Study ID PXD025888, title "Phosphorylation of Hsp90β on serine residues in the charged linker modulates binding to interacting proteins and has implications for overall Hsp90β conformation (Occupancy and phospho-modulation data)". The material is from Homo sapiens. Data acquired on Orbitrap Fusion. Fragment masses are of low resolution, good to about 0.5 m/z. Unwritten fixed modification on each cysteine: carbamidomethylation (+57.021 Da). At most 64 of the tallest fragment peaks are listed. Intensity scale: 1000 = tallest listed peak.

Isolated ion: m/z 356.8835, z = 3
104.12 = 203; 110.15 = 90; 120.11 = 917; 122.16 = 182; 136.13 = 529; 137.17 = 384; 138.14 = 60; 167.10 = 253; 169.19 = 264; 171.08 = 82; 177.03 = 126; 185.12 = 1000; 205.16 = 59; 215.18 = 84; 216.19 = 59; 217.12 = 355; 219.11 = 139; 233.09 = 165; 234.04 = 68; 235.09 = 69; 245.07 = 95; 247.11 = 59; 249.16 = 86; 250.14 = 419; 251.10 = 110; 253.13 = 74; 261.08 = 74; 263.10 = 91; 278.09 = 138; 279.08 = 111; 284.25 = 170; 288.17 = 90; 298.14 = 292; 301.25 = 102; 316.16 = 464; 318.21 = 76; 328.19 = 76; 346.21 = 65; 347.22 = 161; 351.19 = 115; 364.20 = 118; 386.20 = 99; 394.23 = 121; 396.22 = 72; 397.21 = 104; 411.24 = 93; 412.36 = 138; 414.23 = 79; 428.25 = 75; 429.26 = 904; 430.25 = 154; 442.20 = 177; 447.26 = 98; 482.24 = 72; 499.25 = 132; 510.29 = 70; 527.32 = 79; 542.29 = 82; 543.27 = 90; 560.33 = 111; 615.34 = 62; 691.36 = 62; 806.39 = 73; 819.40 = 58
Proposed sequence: IK(+8)NYILMR(+10)
Match probability: 0.99
Formula: C36[13C]12H83N7[15N]6O11S
Theoretical neutral mass: 1067.6280 Da
Precursor error: +0.6 ppm
Bond coverage: 6 of 7
Protein match: Matrin-3 (MATR3, P43243)
Location: 523-530
Protein's organism: Homo sapiens
Order not shown by the fragments: I1-K2
Fragment annotation:
ion	m/z
y1	185.12
y2	316.16
y3	429.26
y3^2+	215.18
y4	542.29
y6	819.40
b2	250.14
b3	364.20
b4	527.32
y1-H2O	167.10
y2-H2O	298.14
y3-H2O	411.24
b3-H2O	346.21
b3-NH3	347.22
b4-NH3	510.29
prec-H2O^3+	351.19
imm. M	104.12
imm. Y	136.13
y3 isotope	430.25